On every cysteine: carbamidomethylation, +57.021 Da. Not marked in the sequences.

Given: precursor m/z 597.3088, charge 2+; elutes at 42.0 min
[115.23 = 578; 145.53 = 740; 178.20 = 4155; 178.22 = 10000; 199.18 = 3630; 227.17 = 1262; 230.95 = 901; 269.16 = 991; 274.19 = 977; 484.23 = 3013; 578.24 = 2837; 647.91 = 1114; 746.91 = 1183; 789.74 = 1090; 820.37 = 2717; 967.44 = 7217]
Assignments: {"967.44": "y6", "199.18": "a2", "484.23": "y6++", "578.24": "y4", "820.37": "y5", "227.17": "b2"}
Best hit: LIFK[GG]NCER - 90%
Elemental formula: C51H84N16O15S
Calculated mass: 1192.6023 Da
Mass error: +0.6 ppm
Intensity explained: 49%
Cleavages seen: 3 of 7
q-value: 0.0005
Taxon: Homo sapiens
Observed mass: 1192.603 Da

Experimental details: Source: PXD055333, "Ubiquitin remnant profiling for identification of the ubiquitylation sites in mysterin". Derived from Homo sapiens. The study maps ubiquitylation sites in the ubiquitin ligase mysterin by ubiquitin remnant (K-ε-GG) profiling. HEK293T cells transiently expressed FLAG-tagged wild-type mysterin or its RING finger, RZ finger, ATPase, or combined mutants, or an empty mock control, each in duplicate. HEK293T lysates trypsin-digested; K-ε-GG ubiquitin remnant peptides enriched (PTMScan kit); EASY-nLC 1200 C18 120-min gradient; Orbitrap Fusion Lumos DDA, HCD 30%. The sample: strain: HEK293T; material: cells; genotype: mysterin RING finger mutant (H4014N) overexpression; extract: K-ε-GG ubiquitin remnant peptide enrichment. The protease here was trypsin. Instrument: Orbitrap Fusion Lumos, HCD.